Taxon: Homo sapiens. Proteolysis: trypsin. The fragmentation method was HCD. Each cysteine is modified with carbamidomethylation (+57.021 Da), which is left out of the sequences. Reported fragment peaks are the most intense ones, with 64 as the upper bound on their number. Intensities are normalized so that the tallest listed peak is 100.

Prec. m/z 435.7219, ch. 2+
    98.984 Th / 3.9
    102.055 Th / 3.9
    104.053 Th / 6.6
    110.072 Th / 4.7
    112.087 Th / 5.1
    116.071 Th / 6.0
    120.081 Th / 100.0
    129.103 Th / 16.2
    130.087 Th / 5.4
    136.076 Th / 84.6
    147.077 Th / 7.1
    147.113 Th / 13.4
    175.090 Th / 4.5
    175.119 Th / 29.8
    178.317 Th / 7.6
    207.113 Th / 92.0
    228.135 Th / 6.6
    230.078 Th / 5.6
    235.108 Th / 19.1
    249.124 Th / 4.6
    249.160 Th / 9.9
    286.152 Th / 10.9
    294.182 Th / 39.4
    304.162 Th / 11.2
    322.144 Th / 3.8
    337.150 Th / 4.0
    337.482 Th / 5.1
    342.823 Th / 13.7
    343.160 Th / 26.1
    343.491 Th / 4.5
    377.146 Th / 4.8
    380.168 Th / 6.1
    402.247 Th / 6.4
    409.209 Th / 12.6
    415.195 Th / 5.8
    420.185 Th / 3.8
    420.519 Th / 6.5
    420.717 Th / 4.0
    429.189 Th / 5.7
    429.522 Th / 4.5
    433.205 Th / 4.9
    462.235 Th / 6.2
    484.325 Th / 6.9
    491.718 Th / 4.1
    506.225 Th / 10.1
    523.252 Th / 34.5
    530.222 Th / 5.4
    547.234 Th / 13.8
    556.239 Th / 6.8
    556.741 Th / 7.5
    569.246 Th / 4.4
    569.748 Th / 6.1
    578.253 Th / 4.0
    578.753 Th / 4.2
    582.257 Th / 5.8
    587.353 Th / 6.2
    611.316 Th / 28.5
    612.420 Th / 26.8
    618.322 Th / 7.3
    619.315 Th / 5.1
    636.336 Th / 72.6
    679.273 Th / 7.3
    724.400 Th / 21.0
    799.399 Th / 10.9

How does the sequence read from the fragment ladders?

The precursor appears at m/z 435.7219 with charge 2+; its neutral mass is 869.429 Da.

y series read C-terminus first; origin at water plus a proton (19.018):
y1 147.113: +128.095 = K
y2 294.182: +147.069 = F
y3 409.209: +115.027 = D
y4 523.252: +114.043 = N
y5 636.336: +113.084 = L/I
y6 799.399: +163.063 = Y
The gap from the last y ion to the whole peptide (MH+) is 71.04, which corresponds to A

b series, N-terminal residue first, counted from a proton (1.007):
b2 235.108: +234.101 = possibly A + Y, or F + S, or H + P
b4 462.235: +227.127 = possibly A + R, or L/I + N, or Q + V
Delta mass, final b ion to full peptide (MH+ minus water): 390.19 = unidentified residues

The matching peptide is AYINDFK; 869.428 Da is its calculated mass. The masses do not tell L from I, so that choice is not read from the ladders.

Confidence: 99%
Annotated peaks: 147.113 is y_1; 294.182 is y_2; 409.209 is y_3; 523.252 is y_4; 636.336 is y_5; 799.399 is y_6; 235.108 is b_2; 462.235 is b_4; 129.103 is y_1-H2O; 130.087 is y_1-NH3; 506.225 is y_4-NH3; 618.322 is y_5-H2O; 619.315 is y_5-NH3; 207.113 is a_2; 228.135 is int IN; 230.078 is int ND; 343.160 is int IND; 377.146 is int NDF; 120.081 is imm(F); 136.076 is imm(Y)